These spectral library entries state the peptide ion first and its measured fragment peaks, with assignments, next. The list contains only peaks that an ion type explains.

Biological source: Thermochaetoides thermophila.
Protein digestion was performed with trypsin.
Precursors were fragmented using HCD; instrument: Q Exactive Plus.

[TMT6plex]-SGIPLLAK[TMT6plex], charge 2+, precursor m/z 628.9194
230.169	57	whole tag
317.201	7	b1
374.223	24	b2
376.275	36	y1
447.312	21	y2
459.312	33	a3
487.307	61	b3
560.396	11	y3
673.479	6	y4
697.446	13	b5
770.532	100	y5
810.519	10	b6
881.565	7	b7
940.640	8	y7
How sure: 0.99

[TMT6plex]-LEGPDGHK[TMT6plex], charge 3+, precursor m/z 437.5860
110.071	44	imm H
167.092	8	GH-CO internal
195.087	9	GH internal
213.086	4	PD internal
230.169	44	whole tag
257.170	46	y2++
270.108	4	GPD internal
285.681	27	y3++
315.258	8	a1
343.193	2	y4++
343.253	16	b1
359.248	2	y1-NH3
376.274	100	y1
382.715	3	y5-H2O++
391.720	5	y5++
411.226	3	y6-H2O++
420.231	9	y6++
431.582	11	prec-H2O+++
444.301	5	a2
468.242	3	b7++
472.295	33	b2
475.747	5	y7-H2O++
484.753	3	y7++
501.322	3	a3
511.306	5	b3-H2O
513.333	17	y2
529.317	60	b3
570.355	17	y3
685.382	14	y4
741.396	50	b5
770.427	2	a6
782.435	2	y5
798.418	38	b6
839.456	2	y6
How sure: 0.99

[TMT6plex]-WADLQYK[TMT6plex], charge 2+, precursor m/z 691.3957
230.170	100	whole tag
376.275	42	y1
388.254	15	a1
416.249	32	b1
459.291	6	a2
487.285	15	b2
539.337	33	y2
602.312	90	b3
650.374	4	y3-NH3
667.397	29	y3
682.389	9	prec-H2O++
682.881	9	prec-NH3++
715.396	22	b4
780.480	68	y4
815.460	8	a5
843.454	34	b5
895.506	28	y5
966.544	53	y6
978.523	4	a6
1006.516	15	b6
How sure: 0.99

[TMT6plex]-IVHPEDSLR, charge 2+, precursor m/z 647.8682
110.071	17	imm H
158.092	5	y1-NH3
175.118	50	y1
230.169	84	whole tag
237.134	6	VH internal
288.202	6	y2
315.258	44	a1
342.129	11	PED internal
343.253	74	b1
375.234	100	y3
403.242	8	b5++
414.327	8	a2
429.160	6	PEDS internal
442.321	72	b2
460.754	21	b6++
490.260	27	y4
495.265	13	b7-H2O++
504.270	24	b7++
542.245	4	PEDSL internal
551.385	19	a3
551.807	6	b8-H2O++
579.380	79	b3
638.861	15	prec-H2O++
639.359	20	prec-NH3++
699.329	14	y6-NH3
716.356	96	y6
805.478	10	b5
835.399	6	y7-H2O
853.414	74	y7
920.501	49	b6
952.482	89	y8
1007.532	8	b7
How sure: 0.99